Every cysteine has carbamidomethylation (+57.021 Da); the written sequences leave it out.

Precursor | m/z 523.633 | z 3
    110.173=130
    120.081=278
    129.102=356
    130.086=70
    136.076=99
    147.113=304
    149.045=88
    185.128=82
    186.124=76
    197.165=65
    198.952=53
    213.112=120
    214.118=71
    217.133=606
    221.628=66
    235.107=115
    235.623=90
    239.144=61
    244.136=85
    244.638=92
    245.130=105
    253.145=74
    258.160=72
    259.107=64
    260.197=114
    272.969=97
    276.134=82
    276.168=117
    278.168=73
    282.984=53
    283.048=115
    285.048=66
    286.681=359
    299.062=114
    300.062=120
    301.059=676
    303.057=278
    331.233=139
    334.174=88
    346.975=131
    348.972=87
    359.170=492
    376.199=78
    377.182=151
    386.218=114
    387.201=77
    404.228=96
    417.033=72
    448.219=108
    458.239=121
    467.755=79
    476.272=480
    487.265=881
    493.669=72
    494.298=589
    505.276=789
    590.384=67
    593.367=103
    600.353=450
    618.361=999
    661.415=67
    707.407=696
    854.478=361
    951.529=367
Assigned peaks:
| m/z | ion |
|---|---|
| 120.081 | imm. F |
| 129.102 | y1-H2O |
| 130.086 | y1-NH3 |
| 136.076 | imm. Y |
| 147.113 | y1 |
| 185.128 | int AL |
| 186.124 | int NV-CO |
| 214.118 | int NV |
| 217.133 | int PF-CO |
| 235.107 | int YA |
| 244.136 | b4-H2O++ |
| 245.130 | int PF |
| 253.145 | b4++ |
| 258.160 | b2-H2O |
| 260.197 | y2 |
| 276.134 | int FQ |
| 276.168 | b2 |
| 331.233 | y3 |
| 334.174 | int VYA |
| 359.170 | int PFN |
| 377.182 | int FQT |
| 386.218 | b3-H2O |
| 387.201 | b3-NH3 |
| 404.228 | b3 |
| 448.219 | int NVYA |
| 458.239 | int PFNV |
| 467.755 | y8-NH3++ |
| 476.272 | y8++ |
| 487.265 | b4-H2O |
| 494.298 | y4 |
| 505.276 | b4 |
| 593.367 | y5 |
| 600.353 | b5-H2O |
| 618.361 | b5 |
| 707.407 | y6 |
| 854.478 | y7 |
| 951.529 | y8 |
Hits:
- KFQTIPFNVYALK | near certain
Elemental formula: C77H117N17O18; Calculated mass: 1567.8762 Da; Share of listed intensity explained: 75%; Cleavages seen: 11 of 12; Species: Homo sapiens

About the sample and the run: Sampled organism(s): Homo sapiens. The proteins had been digested by trypsin. Fragmentation: HCD.